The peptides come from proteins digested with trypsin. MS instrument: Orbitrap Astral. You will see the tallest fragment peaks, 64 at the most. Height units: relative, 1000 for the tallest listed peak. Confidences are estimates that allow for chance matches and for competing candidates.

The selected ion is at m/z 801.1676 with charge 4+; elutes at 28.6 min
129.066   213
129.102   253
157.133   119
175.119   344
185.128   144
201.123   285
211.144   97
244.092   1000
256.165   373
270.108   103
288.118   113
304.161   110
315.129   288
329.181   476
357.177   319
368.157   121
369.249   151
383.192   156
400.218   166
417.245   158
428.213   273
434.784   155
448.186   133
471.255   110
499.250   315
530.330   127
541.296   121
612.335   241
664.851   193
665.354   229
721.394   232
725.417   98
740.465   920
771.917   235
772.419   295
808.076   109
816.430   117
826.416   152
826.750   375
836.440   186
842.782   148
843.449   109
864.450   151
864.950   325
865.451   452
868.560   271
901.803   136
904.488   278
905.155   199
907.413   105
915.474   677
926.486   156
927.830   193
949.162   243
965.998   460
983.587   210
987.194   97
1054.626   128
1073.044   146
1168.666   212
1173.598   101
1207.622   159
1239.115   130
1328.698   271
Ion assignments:
- y_1 +R, 175.119
- y_2 +E, 304.161
- y_3 +L, 417.245
- y_4 +I, 530.330
- y_6 +PI, 740.465
- y_7 +K, 868.560
- y_7^2, 434.784
- y_8 +D, 983.587
- y_9 +A, 1054.626
- y_10 +N, 1168.666
- y_11 +C(cam), 1328.698
- y_11^2, 664.851
- y_12^2 +L, 721.394
- y_13^2 +T, 771.917
- y_14^2 +E, 836.440
- y_15^2 +G, 864.950
- y_16^2 +T, 915.474
- y_17^2 +T, 965.998
- y_19^2 +DV, 1073.044
- y_22^2 +GM(ox)K, 1239.115
- y_22^3, 826.416
- y_24^3 +LI, 901.803
- y_26^3 +AA, 949.162
- b_2 +AG, 129.066
- b_3 +D, 244.092
- b_4 +I, 357.177
- b_5 +A, 428.213
- b_6 +A, 499.250
- b_7 +L, 612.335
- b_8 +I, 725.417
- y_3-NH3, 400.218
- a_4, 329.181
- a_6, 471.255
- int. IA-CO, 157.133
- int. IA, 185.128
- int. VT, 201.123
- int. PI, 211.144
- int. IAA, 256.165
- int. TGE-H2O, 270.108
- int. TGE, 288.118
- int. IAAL, 369.249
- int. GM(ox)KD, 448.186
- y_11^2 iso1, 665.354
- y_13^2 iso1, 772.419
- y_22^3 iso1, 826.750
- y_15^2 iso1, 865.451
Call: AGDIAALIGM(ox)KDVTTGETLC(cam)NADKPIILER, probability 0.99
PTMs: oxidation on M10 and carbamidomethylation on C20 | Formula: C136H233N37O47S2 | Monoisotopic mass: 3200.6421 Da | Mass error: -0.3 ppm | Order not shown by the fragments: A1-G2, G9-K11, D12-V13, P25-I26